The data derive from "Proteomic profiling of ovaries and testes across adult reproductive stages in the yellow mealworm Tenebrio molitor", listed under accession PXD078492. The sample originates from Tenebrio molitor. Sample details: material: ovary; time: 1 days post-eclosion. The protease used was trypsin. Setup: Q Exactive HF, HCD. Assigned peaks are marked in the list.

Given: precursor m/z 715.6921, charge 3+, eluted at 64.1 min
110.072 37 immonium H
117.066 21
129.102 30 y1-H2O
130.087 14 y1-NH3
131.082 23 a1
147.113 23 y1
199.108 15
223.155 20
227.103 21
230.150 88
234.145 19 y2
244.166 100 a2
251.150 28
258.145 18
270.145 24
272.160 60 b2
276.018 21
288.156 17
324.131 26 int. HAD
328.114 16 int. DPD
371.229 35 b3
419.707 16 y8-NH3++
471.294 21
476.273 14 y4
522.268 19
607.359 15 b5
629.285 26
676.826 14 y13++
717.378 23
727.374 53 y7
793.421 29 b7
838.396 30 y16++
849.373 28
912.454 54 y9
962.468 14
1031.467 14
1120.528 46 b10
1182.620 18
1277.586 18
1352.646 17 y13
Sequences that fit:
1) [Carbamidomethyl]-TLVVHADPDDLGQGGHELSK 55%
Precursor neutral mass: 2144.054 Da